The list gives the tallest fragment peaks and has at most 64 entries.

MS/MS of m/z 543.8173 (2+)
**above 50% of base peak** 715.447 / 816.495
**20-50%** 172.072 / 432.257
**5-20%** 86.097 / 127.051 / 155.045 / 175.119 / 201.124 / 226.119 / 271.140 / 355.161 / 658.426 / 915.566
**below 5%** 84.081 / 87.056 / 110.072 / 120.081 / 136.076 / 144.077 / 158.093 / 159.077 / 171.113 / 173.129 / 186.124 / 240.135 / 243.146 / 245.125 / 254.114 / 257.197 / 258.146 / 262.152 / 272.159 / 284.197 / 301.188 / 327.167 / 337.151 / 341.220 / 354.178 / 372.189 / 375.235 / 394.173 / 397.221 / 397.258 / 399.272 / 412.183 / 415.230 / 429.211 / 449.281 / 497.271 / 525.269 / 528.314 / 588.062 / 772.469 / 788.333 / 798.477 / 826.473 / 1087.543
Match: GNVTGIIGLSR (prob. 99%)
Modified residues: none
Elemental formula: C46H83N15O15
Calculated mass: 1085.6193 Da
Precursor error: +0.7 ppm
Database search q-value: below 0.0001
From protein: SpoIIE family protein phosphatase (FUT82_07455, A0A0B7GYD6)
Location: 261-271
Order not shown by the fragments: G1-N2
Ions assigned: {"175.12": "y(1)", "262.15": "y(2)", "375.24": "y(3)", "432.26": "y(4)", "658.43": "y(6)", "715.45": "y(7)", "816.50": "y(8)", "915.57": "y(9)", "172.07": "b(2)", "271.14": "b(3)", "372.19": "b(4)", "429.21": "b(5)", "158.09": "y(1)-NH3", "245.13": "y(2)-NH3", "415.23": "y(4)-NH3", "528.31": "y(5)-NH3", "798.48": "y(8)-H2O", "449.28": "y(9)-H2O++", "155.05": "b(2)-NH3", "254.11": "b(3)-NH3", "354.18": "b(4)-H2O", "355.16": "b(4)-NH3", "412.18": "b(5)-NH3", "525.27": "b(6)-NH3", "144.08": "a(2)", "243.15": "a(3)", "159.08": "internal TG", "171.11": "internal GI", "173.13": "internal VT-CO", "201.12": "internal VT", "240.14": "internal VTG-H2O", "258.15": "internal VTG", "272.16": "internal TGI", "284.20": "internal GII", "341.22": "internal GIIG", "86.10": "imm L/I", "87.06": "imm N"}

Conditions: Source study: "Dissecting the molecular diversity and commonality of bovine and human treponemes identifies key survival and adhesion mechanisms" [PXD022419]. Experimental condition: organism: Treponema phagedenis; material: cell pellet. The protease here was trypsin. Mass spectrometer: Q Exactive.